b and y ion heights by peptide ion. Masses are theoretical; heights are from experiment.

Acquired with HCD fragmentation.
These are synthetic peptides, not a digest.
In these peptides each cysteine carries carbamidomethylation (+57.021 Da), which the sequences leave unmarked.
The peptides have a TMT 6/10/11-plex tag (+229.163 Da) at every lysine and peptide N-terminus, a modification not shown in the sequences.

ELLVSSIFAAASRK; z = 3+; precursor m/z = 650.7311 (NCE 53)
359.2128	999	b1
376.2757	390	y1
381.2452	20	y5++
472.2969	849	b2
585.3809	779	b3
590.3560	10	y9++
619.4089	20	y3
633.8720	10	y10++
684.4493	270	b4
690.4460	20	y4
761.4831	20	y5
771.4814	140	b5
832.5202	40	y6
858.5134	90	b6
979.5886	40	y7
1179.7047	10	y9
1266.7367	30	y10
1365.8052	20	y11

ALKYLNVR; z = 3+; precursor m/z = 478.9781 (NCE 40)
175.1190	779	y1
274.1874	90	y2
301.2073	220	b1
386.2783	629	b3++
388.2303	80	y3
414.2914	120	b2
467.8099	839	b4++
501.3144	100	y4
511.3214	90	y6++
524.3520	509	b5++
567.8635	260	y7++
581.3734	999	b6++
664.3777	140	y5
934.6126	20	b4

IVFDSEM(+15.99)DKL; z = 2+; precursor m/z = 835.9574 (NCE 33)
343.2543	849	b1
442.3227	569	b2
489.3598	999	y2
589.3911	190	b3
604.3867	90	y3
704.4180	729	b4
751.4221	60	y4
770.4101	160	b9++
791.4501	70	b5
880.4647	20	y5
920.4927	120	b6
967.4968	230	y6
1067.5281	20	b7
1082.5237	80	y7
1182.5551	170	b8
1229.5922	120	y8
1328.6605	150	y9

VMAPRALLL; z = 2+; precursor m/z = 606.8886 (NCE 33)
132.1019	60	y1
245.1860	330	y2
329.2386	769	b1
392.7387	519	b5++
428.2572	160	b6++
460.2791	270	b2
484.7993	340	b7++
531.3162	440	b3
541.3413	999	b8++
682.4610	180	y6
753.4981	200	y7
884.5386	669	y8
968.5912	20	b7

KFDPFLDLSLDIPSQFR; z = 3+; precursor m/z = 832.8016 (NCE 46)
175.1190	140	y1
294.2177	80	b1++
322.1874	40	y2
367.7519	60	b2++
425.2654	999	b3++
450.2459	20	y3
473.7917	80	b4++
537.2780	40	y4
547.3259	90	b5++
587.4281	80	b1
603.8680	20	b6++
634.3307	210	y5
661.3815	180	b7++
717.9235	10	b8++
734.4965	20	b2
747.4148	350	y6
849.5234	140	b3
862.4418	40	y7
975.5258	20	y8
1062.5579	30	y9
1093.6447	10	b5
1175.6418	40	y10
1290.6688	10	y11

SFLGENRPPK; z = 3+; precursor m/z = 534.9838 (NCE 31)
237.1679	20	y2++
285.6943	250	y3++
317.2022	90	b1
363.7448	20	y4++
376.2757	280	y1
420.7663	999	y5++
464.2707	100	b2
473.3285	250	y2
513.7983	70	y7++
517.2850	779	b7++
565.8114	10	b8++
570.3813	679	y3
577.3547	160	b3
634.3762	110	b4
643.8746	110	y9++
763.4188	480	b5
877.4617	60	b6
1026.5894	10	y7

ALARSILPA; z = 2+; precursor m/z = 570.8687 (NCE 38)
187.1077	999	y2
300.1918	60	y3
301.2073	100	b1
321.2184	140	b4++
364.7345	180	b5++
413.2758	20	y4
414.2914	60	b2
421.2765	230	b6++
477.8185	430	b7++
485.3285	50	b3
526.3449	90	b8++
641.4296	10	b4
656.4090	10	y6
727.4461	30	y7
728.4617	20	b5
840.5302	60	y8
841.5457	60	b6
954.6298	90	b7

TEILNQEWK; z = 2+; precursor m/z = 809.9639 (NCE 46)
331.2179	300	b1
376.2757	210	y1
460.2605	999	b2
562.3550	140	y2
573.3445	310	b3
686.4286	130	b4
691.3976	30	y3
800.4716	80	b5
819.4562	20	y4
928.5301	20	b6
933.4991	10	y5
1057.5728	10	b7

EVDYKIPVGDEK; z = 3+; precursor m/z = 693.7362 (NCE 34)
359.2128	220	b1
376.2757	180	y1
437.2476	130	y6++
458.2812	90	b2
505.3183	450	y2
547.3184	809	b5++
573.3082	549	b3
603.8604	999	b6++
620.3453	60	y3
652.3867	80	b7++
672.4186	60	y8++
677.3668	350	y4
701.9210	240	b8++
730.4317	30	b9++
736.3715	50	b4
753.9503	460	y9++
776.4351	70	y5
787.9451	230	b10++
811.4637	70	y10++
852.4664	30	b11++
860.9979	90	y11++
873.4879	639	y6
986.5720	60	y7
1093.6294	40	b5
1206.7135	30	b6

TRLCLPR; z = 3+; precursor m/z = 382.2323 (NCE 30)
136.5895	60	y2++
175.1190	539	y1
193.1315	20	y3++
244.1631	330	b2++
272.1717	999	y2
273.1469	50	y4++
300.7052	70	b3++
329.6889	30	y5++
331.2179	120	b1
380.7205	669	b4++
385.2558	539	y3
407.7394	90	y6++
437.2625	589	b5++
545.2864	749	y4
600.4031	90	b3
658.3705	340	y5
760.4337	30	b4
873.5178	30	b5

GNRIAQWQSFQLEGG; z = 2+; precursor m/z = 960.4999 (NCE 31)
262.1034	20	y3
375.1874	30	y4
503.2460	30	y5
557.3357	40	b3
592.3303	130	b8++
635.8463	150	b9++
670.4198	20	b4
709.3806	230	b10++
741.4569	50	b5
773.4099	999	b11++
829.9518	380	b12++
865.4050	20	y8
869.5154	80	b6
894.4731	589	b13++
922.9839	110	b14++
1055.5947	40	b7
1183.6533	90	b8
1270.6854	40	b9
1417.7538	60	b10
1545.8124	40	b11

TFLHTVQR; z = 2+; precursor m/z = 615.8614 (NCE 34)
175.1190	999	y1
303.1775	150	y2
331.2179	460	b1
364.7183	200	b4++
402.2459	110	y3
415.2421	420	b5++
464.7763	140	b6++
478.2863	280	b2
503.2936	210	y4
528.8056	280	b7++
591.3704	529	b3
640.3525	370	y5
728.4293	310	b4
753.4366	250	y6
829.4769	250	b5
900.5050	480	y7
928.5453	230	b6
1056.6040	360	b7

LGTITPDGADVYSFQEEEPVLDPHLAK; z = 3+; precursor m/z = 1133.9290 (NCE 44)
343.2543	240	b1
349.2315	110	y4++
376.2757	440	y1
397.7579	40	y5++
400.2757	200	b2
447.3128	749	y2
455.2714	10	y6++
501.3234	719	b3
560.3969	599	y3
614.4075	609	b4
697.4558	340	y4
715.4551	999	b5
794.5086	759	y5
909.5355	50	y6
927.5349	260	b7
984.5563	70	b8
1022.6196	20	y7
1055.5934	70	b9
1170.6204	579	b10
1218.7407	30	y9
1269.6888	100	b11
1432.7521	30	b12
1519.7842	20	b13